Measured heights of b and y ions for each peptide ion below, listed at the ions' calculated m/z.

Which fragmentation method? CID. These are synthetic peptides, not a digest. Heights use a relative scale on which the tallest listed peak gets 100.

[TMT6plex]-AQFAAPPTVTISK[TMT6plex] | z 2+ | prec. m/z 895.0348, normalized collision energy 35
<peaks>
> 1071.66 100 [y8],
> 718.41 75 [b5],
> 647.37 48 [b4],
> 576.33 20 [b3],
> 1142.70 19 [y9],
> 1213.74 12 [y10],
> 429.27 10 [b2],
> 463.31 10 [y2],
> 677.44 10 [y4],
> 974.61 8 [y7],
> 877.56 7 [y6],
> 1360.80 6 [y11],
> 536.33 5 [y8++],
> 301.21 4 [b1],
> 376.28 4 [y1],
> 776.51 3 [y5],
> 815.46 3 [b6],
> 1112.63 3 [b9],
> 1488.86 3 [y12],
> 1013.56 2 [b8],
> 1326.76 2 [b11],
> 1413.79 2 [b12]
</peaks>

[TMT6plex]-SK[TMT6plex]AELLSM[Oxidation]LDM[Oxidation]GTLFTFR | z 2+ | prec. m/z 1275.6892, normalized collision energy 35
<peaks>
> 1562.89 100 [b10],
> 988.49 83 [y8],
> 1563.75 67 [y13],
> 1100.71 33 [b6],
> 874.54 17 [b4],
> 987.62 17 [b5]
</peaks>

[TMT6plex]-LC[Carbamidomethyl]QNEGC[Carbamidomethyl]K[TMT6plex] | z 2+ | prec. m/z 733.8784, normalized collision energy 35
<peaks>
> 562.75 100 [y7++],
> 593.33 24 [y3],
> 418.71 21 [y5++],
> 343.25 16 [b1],
> 874.43 16 [b5],
> 1124.50 16 [y7],
> 361.69 11 [y4++],
> 376.28 11 [y1],
> 503.28 8 [b2],
> 631.34 8 [b3],
> 836.41 8 [y5],
> 536.31 5 [y2],
> 722.37 5 [y4],
> 745.39 5 [b4],
> 964.47 3 [y6],
> 1091.48 3 [b7]
</peaks>

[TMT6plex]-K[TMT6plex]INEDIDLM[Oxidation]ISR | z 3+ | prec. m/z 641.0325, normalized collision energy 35
<peaks>
> 643.87 100 [b7++],
> 700.51 67 [b2],
> 773.93 67 [b9++],
> 863.47 33 [y7],
> 873.99 33 [b11++]
</peaks>

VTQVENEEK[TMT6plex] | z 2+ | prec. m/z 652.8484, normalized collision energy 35
<peaks>
> 505.32 100 [y2],
> 376.28 83 [y1],
> 877.45 81 [y5],
> 748.40 63 [y4],
> 634.36 54 [y3],
> 552.79 45 [y7++],
> 976.51 41 [y6],
> 557.29 36 [b5],
> 800.38 34 [b7],
> 428.25 30 [b4],
> 929.42 30 [b8],
> 329.18 19 [b3],
> 603.31 15 [y8++],
> 488.76 13 [y6++],
> 671.34 11 [b6],
> 439.23 4 [y5++],
> 1104.57 4 [y7]
</peaks>

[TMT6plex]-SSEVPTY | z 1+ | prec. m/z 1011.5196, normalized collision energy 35
<peaks>
> 632.35 100 [b4],
> 533.28 83 [b3],
> 830.45 18 [b6],
> 404.23 7 [b2],
> 317.20 3 [b1],
> 729.40 3 [b5],
> 380.18 1 [y3]
</peaks>